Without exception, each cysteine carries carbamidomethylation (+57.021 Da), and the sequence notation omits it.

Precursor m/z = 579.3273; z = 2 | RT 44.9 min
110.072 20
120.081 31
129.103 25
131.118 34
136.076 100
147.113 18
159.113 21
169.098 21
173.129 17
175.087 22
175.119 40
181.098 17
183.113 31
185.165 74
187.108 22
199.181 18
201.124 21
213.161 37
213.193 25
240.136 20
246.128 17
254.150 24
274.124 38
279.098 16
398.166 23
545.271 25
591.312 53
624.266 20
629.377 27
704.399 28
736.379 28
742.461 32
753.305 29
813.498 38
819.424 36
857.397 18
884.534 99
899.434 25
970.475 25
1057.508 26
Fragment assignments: 175.119 is y1+, 246.128 is a2+, 274.124 is b2+, 629.377 is y5+, 742.461 is y6+, 813.498 is y7+, 884.534 is y8+
Candidate sequences: {"LCAALNLVQR": "99%"}
Formula: C49H88N16O14S
Calculated monoisotopic mass: 1156.6387 Da
Mass error: +1.2 ppm
Matched intensity: 23%
Bonds covered: 5 of 9
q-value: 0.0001
Taxon: Danio rerio
Precursor neutral mass: 1156.640 Da

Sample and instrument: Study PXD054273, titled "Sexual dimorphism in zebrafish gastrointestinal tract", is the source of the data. Sampled organism(s): Danio rerio. Sample details: material: gastrointestinal tract. Enzymatic digestion was performed using trypsin. Run on Q Exactive HF, fragmented with HCD.